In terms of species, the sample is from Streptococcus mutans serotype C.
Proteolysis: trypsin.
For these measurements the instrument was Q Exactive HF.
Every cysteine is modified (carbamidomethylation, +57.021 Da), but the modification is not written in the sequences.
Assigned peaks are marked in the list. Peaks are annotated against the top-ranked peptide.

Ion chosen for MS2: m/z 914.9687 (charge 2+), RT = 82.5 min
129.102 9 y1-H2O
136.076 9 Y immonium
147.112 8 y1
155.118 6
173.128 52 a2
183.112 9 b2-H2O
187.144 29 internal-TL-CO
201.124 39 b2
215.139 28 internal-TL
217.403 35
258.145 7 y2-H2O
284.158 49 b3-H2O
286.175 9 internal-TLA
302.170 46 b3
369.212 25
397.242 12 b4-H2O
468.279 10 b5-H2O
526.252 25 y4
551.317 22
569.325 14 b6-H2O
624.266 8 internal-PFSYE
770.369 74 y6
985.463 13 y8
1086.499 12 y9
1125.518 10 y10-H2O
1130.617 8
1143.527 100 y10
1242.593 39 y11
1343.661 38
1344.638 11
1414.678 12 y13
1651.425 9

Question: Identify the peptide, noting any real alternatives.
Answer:
1. TVTLATVGTTNPFSYEK: 0.99

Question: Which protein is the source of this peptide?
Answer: Amino acid ABC transporter substrate-binding protein (IGS65_008915, A0AAX1K2E1), residues 31 to 47; the same sequence is also encoded elsewhere (other genes: 1).